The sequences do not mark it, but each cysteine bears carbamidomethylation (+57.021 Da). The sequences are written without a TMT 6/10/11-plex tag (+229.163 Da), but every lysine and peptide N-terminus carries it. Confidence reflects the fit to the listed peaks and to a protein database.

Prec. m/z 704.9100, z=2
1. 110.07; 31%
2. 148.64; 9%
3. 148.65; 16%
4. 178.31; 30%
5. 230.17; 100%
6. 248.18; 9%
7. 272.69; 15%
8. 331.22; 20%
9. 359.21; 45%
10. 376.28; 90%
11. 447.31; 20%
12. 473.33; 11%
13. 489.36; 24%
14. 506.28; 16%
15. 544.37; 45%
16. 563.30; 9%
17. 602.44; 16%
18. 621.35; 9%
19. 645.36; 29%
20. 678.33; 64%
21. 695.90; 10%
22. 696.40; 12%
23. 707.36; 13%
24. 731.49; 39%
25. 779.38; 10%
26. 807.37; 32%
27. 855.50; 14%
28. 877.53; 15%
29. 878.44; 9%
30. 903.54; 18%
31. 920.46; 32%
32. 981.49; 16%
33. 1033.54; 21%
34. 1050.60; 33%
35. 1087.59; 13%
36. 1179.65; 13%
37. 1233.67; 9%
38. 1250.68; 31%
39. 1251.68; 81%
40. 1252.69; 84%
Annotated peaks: 376.28 -> y1 +K, 489.36 -> y2 +L, 602.44 -> y3 +L, 731.49 -> y4 +E, 903.54 -> y6 +GD, 1050.60 -> y7 +F, 359.21 -> b1 +E, 506.28 -> b2 +F, 563.30 -> b3 +G, 678.33 -> b4 +D, 807.37 -> b5 +E, 920.46 -> b6 +L, 1033.54 -> b7 +L, 331.22 -> a1, 779.38 -> a5, 695.90 -> p-18^2, 230.17 -> cleaved tag, 696.40 -> p-18^2 13C
Interpretation: EFGDELLK
Conf.: confident, 99%
Other contenders: n/a
Molecular formula: C59[13C]8H107N11[15N]2O19; Mass error: +2.8 ppm; Matched intensity: 53%; Bond coverage: 7 of 7

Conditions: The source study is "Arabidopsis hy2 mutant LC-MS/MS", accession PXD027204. Taxon: Arabidopsis thaliana. Sample details: strain: Col-4; material: seedlings; genotype: wild type; medium: half-strength Murashige and Skoog, 1% sucrose, agar; fraction: 5. enzyme=trypsin. Measured on Orbitrap Fusion Lumos (HCD).